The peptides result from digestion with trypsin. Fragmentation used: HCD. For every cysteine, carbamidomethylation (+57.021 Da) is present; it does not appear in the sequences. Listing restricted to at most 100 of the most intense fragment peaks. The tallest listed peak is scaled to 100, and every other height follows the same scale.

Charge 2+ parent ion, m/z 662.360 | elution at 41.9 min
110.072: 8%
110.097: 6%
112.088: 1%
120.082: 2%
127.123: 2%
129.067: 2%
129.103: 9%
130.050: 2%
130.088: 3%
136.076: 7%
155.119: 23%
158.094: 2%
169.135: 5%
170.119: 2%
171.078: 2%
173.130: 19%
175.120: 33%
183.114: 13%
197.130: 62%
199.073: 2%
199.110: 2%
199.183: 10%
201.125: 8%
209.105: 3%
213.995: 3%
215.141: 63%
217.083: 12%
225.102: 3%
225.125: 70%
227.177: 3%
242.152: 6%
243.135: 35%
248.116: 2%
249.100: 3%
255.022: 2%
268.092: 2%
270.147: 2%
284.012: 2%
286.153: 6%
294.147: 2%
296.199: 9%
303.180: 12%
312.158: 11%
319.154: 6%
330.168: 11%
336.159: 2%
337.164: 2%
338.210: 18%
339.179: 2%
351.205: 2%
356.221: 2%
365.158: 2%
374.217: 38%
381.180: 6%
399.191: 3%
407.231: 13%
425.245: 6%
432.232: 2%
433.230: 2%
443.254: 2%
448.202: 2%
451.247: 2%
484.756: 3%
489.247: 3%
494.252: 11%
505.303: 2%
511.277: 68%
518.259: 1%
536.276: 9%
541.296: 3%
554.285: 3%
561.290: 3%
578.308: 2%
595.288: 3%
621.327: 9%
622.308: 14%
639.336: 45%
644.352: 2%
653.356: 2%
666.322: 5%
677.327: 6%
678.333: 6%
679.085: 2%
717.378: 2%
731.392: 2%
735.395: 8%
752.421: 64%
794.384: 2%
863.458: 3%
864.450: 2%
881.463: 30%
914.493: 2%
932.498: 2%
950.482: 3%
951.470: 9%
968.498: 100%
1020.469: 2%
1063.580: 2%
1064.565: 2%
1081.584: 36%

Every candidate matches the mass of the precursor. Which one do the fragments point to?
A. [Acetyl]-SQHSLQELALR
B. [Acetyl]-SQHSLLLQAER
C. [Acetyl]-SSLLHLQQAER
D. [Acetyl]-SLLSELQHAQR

D. Matches among the b and y ions: 3 for A, 3 for B, 6 for C and 15 for D.

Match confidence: 0.99
Ions assigned: y1 +R = 175.120, y2 +Q = 303.180, y3 +A = 374.217, y4 +H = 511.277, y5 +Q = 639.336, y6 +L = 752.421, y7 +E = 881.463, y8 +S = 968.498, y8^2 = 484.756, y9 +L = 1081.584, y9^2 = 541.296, b1 +[Acetyl]-S = 130.050, b2 +L = 243.135, b3 +L = 356.221, b4 +S = 443.254, y1-NH3 = 158.094, y2-NH3 = 286.153, y4-NH3 = 494.252, y5-NH3 = 622.308, y6-NH3 = 735.395, y7-H2O = 863.458, y7-H2O^2 = 432.232, y8-H2O = 950.482, y8-NH3 = 951.470, y9-H2O = 1063.580, y9-NH3 = 1064.565, b2-H2O = 225.125, b3-H2O = 338.210, b4-H2O = 425.245, b5-H2O = 554.285, b8-H2O = 932.498, a2 = 215.141, prec-H2O^2 = 653.356, int. LS-CO = 173.130, int. LS-H2O = 183.114, int. SE-H2O = 199.073, int. LL-CO = 199.183, int. LS = 201.125, int. HA = 209.105, int. SE = 217.083, int. LL = 227.177, int. LQ = 242.152, int. LSE-H2O = 312.158, int. LSE = 330.168, int. QHA = 337.164, H immonium = 110.072, R-NH3 immonium = 112.088